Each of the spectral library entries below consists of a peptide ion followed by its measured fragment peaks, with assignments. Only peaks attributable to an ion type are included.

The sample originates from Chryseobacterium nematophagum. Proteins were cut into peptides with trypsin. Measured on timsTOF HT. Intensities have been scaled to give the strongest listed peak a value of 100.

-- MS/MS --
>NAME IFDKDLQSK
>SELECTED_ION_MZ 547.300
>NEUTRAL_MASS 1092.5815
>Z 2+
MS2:
[475.290]=13[y4] [486.277]=13[b4-H2O]
[572.309]=15[y5-H2O] [590.314]=44[y5]
[619.301]=28[b5] [718.409]=34[y6]
[815.426]=12[y7-H2O] [833.438]=75[y7]
[980.509]=100[y8]
Est. probability: 0.99

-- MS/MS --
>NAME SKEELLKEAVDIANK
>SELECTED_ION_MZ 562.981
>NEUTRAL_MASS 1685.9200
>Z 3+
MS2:
[261.154]=9[y2] [332.187]=11[y3]
[415.182]=10[EAVD internal] [445.275]=17[y4]
[474.220]=10[b4] [543.272]=11[y5-NH3]
[560.295]=11[y5] [587.306]=26[b5]
[621.832]=10[b11 2+] [622.335]=10[b11 2+ isotope]
[659.368]=24[y6] [700.387]=29[b6]
[727.385]=10[y13-H2O 2+] [730.407]=20[y7]
[859.462]=22[y8] [987.548]=20[y9]
[1011.534]=13[b9-NH3] [1213.713]=15[y11]
[1324.755]=12[y12-H2O] [1342.753]=13[y12]
[1454.789]=19[y13-NH3] [1471.810]=72[y13]
[1686.929]=100[p]
Est. probability: 0.99

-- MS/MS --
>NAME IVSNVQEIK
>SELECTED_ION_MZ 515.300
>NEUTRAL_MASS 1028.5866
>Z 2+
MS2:
[389.241]=3[y3] [500.273]=2[y4-NH3]
[517.298]=6[y4] [616.366]=5[y5]
[730.412]=10[y6] [799.430]=4[y7-H2O]
[800.414]=4[y7-NH3] [817.443]=100[y7]
[898.495]=2[y8-H2O] [916.513]=21[y8]
Est. probability: 0.99